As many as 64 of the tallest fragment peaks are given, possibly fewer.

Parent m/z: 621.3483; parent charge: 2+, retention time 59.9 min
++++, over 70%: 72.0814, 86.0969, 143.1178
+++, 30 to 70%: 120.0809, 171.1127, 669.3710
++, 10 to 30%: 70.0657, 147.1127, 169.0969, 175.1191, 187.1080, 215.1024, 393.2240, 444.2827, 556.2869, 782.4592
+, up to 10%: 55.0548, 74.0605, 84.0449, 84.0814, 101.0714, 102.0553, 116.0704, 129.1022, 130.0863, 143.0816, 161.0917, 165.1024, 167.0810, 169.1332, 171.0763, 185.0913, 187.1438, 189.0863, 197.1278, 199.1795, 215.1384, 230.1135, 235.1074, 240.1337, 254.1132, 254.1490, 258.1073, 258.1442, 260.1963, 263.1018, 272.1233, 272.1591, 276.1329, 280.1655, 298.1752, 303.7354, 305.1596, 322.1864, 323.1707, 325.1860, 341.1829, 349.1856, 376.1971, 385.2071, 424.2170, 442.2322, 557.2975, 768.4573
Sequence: GLSTTIIYAFR, probability 0.99
Mods: none; Elemental formula: C58H92N14O16; Bond coverage: 8 of 10; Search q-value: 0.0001; Species: Fructobacillus tropaeoli; Observed mass: 1240.682 Da; Order not shown by the fragments: G1-L2
What each peak is:
mz,ion
175.1191,y1+ +R
322.1864,y2+ +F
393.2240,y3+ +A
556.2869,y4+ +Y
669.3710,y5+ +I
782.4592,y6+ +I
171.1127,b2+ +GL
258.1442,b3+ +S
305.1596,y2-NH3+
376.1971,y3-NH3+
240.1337,b3-H2O+
341.1829,b4-H2O+
442.2322,b5-H2O+
143.1178,a2+
161.0917,internal-ST-CO
171.0763,internal-ST-H2O
187.1438,internal-TI-CO
189.0863,internal-ST
197.1278,internal-TI-H2O
215.1384,internal-TI
235.1074,internal-YA
74.0605,immonium T
86.0969,immonium L/I
120.0809,immonium F

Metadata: In terms of species, the sample is from Fructobacillus tropaeoli. Conditions of this sample: strain: CRL 2034; material: cell-free extract; medium: MRSf; time: 24 h growth; extract: size-exclusion chromatography selenium peak fraction, trypsin digest. Enzyme used for proteolysis: trypsin. Precursors were fragmented using HCD; instrument: Q Exactive HF.